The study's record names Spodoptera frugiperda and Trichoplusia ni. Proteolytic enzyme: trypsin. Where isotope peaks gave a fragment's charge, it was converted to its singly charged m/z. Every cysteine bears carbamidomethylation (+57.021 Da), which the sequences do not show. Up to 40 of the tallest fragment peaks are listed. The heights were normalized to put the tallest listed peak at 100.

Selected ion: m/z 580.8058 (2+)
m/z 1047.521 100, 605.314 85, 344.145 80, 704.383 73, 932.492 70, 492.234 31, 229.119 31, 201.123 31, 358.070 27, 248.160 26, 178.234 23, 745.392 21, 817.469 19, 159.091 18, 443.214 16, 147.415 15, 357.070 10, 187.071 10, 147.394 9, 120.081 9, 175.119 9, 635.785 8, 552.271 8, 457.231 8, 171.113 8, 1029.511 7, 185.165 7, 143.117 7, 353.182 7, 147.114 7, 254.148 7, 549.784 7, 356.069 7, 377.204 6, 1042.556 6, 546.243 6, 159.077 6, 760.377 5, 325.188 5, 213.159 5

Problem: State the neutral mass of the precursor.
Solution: From (m/z − 1.00728) × 2 we get 1159.597 Da.

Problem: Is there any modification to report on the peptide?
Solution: No, none.

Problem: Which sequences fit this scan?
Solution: IDDLVLDETK 99%

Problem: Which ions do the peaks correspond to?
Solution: 1047.521 [y9] | 605.314 [y5] | 344.145 [b3] | 704.383 [y6] | 932.492 [y8] | 492.234 [y4] | 229.119 [b2] | 201.123 [a2] | 248.160 [y2] | 817.469 [y7] | 443.214 [int DDLV] | 457.231 [b4] | 1029.511 [y9-H2O] | 185.165 [int LV-CO] | 147.114 [y1] | 377.204 [y3] | 213.159 [int LV]